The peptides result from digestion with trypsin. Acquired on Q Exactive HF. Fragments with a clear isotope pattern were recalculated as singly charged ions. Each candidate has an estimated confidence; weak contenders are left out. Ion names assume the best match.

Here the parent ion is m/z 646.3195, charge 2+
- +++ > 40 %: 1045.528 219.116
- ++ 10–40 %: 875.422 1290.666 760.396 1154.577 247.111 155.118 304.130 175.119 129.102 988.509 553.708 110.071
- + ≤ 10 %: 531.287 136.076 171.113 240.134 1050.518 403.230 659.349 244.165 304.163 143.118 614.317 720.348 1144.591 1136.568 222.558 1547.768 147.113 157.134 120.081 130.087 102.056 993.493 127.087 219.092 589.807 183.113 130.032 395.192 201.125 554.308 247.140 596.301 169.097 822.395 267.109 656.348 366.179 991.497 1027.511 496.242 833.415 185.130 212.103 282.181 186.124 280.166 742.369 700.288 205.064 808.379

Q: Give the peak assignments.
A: 102.056 (E immonium), 143.118 (internal-GL-CO), 171.113 (internal-GL), 175.119 (y1), 183.113 (b2-CH4SO), 219.116 (a2), 240.134 (b3-CH4SO), 247.111 (b2), 304.130 (b3), 304.163 (y2), 403.230 (y3), 531.287 (y4), 614.317 (precursor-CH4SO(2+)), 659.349 (y5), 760.396 (y6), 875.422 (y7), 988.509 (y8), 1027.511 (y9-H2O), 1045.528 (y9), 1144.591 (y10)

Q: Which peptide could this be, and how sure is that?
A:
  M[Oxidation]VGLDTQQVER: 99%

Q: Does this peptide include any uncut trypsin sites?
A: Missed cleavages: none.

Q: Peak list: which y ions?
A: y1, y2, y3, y4, y5, y6, y7, y8, y9 and y10.

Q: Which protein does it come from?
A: PCI domain-containing protein (SMACR_02340, A0A8S8ZYV4), residues 354 to 364.

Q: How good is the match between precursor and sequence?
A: By calculation the m/z is 646.3192, which means an error of +0.5 ppm.